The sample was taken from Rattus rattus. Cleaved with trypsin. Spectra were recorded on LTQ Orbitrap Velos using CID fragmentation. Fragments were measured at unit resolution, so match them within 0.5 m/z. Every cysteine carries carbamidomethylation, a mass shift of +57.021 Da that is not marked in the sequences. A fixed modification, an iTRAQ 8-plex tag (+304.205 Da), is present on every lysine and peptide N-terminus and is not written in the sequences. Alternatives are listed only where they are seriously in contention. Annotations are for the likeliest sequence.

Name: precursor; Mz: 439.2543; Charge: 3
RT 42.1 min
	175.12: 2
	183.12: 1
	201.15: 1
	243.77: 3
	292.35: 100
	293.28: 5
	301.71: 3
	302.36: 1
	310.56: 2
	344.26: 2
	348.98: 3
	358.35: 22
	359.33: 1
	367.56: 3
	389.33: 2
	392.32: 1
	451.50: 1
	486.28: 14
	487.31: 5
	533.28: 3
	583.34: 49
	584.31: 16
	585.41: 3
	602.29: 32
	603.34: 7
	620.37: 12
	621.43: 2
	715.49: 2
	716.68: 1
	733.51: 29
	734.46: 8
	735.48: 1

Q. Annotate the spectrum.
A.
  486.28 y4
  243.77 y4²⁺
  583.34 y5 +P
  292.35 y5²⁺
  348.98 y6²⁺ +L
  533.28 b2 +DL
  620.37 b3 +S
  733.51 b4 +L
  602.29 b3-H2O
  358.35 b4-H2O²⁺
  487.31 y4 M+1
  584.31 y5 M+1
  603.34 b3-H2O M+1
  621.43 b3 M+1
  734.46 b4 M+1

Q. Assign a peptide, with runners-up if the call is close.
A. DLSLPPVDR (99%)

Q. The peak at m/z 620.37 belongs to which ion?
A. m/z 620.37 = b3; the first 3 residues (DLS), charge 1+.